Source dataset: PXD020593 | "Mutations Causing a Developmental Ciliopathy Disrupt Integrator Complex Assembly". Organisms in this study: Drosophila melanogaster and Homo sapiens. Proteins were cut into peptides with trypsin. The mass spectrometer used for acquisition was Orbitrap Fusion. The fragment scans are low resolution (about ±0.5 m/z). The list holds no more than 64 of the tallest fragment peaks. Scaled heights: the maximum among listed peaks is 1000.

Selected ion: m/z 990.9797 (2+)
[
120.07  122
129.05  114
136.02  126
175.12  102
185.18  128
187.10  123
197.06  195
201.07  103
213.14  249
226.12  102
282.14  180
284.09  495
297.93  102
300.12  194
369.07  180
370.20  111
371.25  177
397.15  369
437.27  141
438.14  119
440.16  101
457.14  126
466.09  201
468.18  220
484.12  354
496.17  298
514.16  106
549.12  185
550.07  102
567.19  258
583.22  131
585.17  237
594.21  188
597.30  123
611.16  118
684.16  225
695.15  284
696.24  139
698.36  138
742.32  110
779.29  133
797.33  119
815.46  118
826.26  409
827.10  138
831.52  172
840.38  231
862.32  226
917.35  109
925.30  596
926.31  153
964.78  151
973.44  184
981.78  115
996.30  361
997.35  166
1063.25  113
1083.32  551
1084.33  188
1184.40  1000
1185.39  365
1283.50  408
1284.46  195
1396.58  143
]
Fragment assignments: y1 (175.12), a2 (187.10), b2-H2O (197.06), b3-H2O (284.09), y3 (466.09), b5-H2O (496.17), b5 (514.16), b6-H2O (567.19), b6 (585.17), y4 (594.21), y5 (695.15), y5 isotope (696.24), b7 (698.36), b8-H2O (779.29), b8 (797.33), y6 (826.26), y6 isotope (827.10), y15++ (840.38), y7 (925.30), y7 isotope (926.31), p-H2O++ (981.78), y8 (996.30), y8 isotope (997.35), y9 (1083.32), y9 isotope (1084.33), y10 (1184.40), y10 isotope (1185.39), y11 (1283.50), y11 isotope (1284.46), y12 (1396.58)
Call: LTSPDALVTSAVMTQC[+57.0215]MR
Probability correct: 99%
Precursor mass error: -1.5 ppm
Share of listed intensity explained: 60%
Bonds covered: 13 of 17
Protein match: DNA-directed RNA polymerase I subunit RPA2 (Polr1B, P20028)
Position in protein: 404-421
Order taken from the database: L1-S3, P4-D5, C16-M17